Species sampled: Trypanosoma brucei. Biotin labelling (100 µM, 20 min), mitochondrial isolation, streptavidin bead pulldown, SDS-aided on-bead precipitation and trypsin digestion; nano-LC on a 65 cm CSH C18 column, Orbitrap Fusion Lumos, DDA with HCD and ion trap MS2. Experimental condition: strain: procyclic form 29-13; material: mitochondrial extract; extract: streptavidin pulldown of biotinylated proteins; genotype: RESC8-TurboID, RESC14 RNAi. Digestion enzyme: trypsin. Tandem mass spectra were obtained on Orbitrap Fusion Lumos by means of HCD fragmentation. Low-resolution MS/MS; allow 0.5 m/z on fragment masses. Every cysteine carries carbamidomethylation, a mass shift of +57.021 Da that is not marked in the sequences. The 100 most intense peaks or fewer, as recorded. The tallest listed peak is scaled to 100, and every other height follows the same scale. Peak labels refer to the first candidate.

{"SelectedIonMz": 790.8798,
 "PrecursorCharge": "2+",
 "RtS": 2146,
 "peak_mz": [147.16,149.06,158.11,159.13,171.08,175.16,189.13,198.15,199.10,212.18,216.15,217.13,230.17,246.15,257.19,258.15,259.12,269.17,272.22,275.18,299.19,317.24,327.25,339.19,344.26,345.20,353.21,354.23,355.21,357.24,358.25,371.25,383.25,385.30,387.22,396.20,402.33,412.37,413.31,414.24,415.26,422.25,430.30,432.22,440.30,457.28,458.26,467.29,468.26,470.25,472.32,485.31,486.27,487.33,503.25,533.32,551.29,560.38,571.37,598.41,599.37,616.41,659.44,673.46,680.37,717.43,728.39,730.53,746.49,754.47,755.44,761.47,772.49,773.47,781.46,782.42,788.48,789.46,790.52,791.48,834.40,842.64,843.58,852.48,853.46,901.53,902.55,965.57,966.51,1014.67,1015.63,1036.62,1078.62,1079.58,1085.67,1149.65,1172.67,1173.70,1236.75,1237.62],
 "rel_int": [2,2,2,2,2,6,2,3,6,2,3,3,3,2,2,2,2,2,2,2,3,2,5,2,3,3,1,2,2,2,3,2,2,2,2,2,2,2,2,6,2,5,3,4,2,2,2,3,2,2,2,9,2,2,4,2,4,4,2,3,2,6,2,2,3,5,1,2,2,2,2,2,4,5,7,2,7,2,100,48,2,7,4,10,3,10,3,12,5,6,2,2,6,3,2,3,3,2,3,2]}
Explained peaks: 965.57 y8; 852.48 y7; 901.53 b9; 485.31 b5-H2O; 781.46 y6; 414.24 b4-H2O; 1078.62 y9; 199.10 b2-H2O; 616.41 b6; 327.25 b3-H2O; 422.25 y3; 966.51 y8 isotope; 503.25 b5; 551.29 y4; 432.22 b4; 1079.58 y9 isotope; 1236.75 y11; 598.41 b6-H2O; 680.37 y5; 853.46 y7 isotope; 902.55 b9 isotope; 217.13 b2; 345.20 b3; 1149.65 y10; 317.24 a3; 189.13 a2; 275.18 y2; 533.32 y4-H2O; 257.19 y2-H2O; 147.16 y1; 834.40 y7-H2O; 1237.62 y11 isotope
First choice: DTQSAILATEEM(ox)QK (99%)
PTMs: oxidation on M12
Theoretical neutral mass: 1579.7400 Da
Source protein: Ribokinase (Tb11.03.0090, Q387E8)
Protein positions: 223-236
Measured neutral mass: 1579.745 Da
Residues whose order the peaks leave open: D1-T2